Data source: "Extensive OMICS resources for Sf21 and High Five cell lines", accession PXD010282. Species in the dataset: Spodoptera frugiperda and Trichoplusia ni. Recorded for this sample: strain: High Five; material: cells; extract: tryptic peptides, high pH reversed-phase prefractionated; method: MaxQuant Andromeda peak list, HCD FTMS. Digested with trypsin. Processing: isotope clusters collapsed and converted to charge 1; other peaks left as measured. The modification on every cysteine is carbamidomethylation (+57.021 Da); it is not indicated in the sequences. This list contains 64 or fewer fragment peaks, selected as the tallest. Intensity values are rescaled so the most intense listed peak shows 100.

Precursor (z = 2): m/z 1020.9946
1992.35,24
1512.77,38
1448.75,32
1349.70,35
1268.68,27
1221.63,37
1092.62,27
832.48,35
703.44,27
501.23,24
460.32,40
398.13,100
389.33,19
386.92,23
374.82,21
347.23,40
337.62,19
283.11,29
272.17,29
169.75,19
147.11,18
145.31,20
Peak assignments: y_1 = 147.11; b_3-18 = 283.11; y_3 = 347.23; b_4-18 = 398.13; y_4 = 460.32; y_7 = 703.44; y_8 = 832.48; y_11 = 1221.63; y_12 = 1349.70; y_13 = 1512.77
Likeliest peptide: EGNDLYQEM[Oxidation]IESGVISLK
Estimated confidence: very likely, 90%
Chemical formula: C87H141N21O33S
Theoretical neutral mass: 2039.9721 Da
Precursor error: +1.2 ppm
Matched intensity: 59%
Backbone bonds with an ion: 8 of 17
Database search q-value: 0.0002
Residues the ladder does not order: E1-L5, E8-I10, S12-V14, S16-L17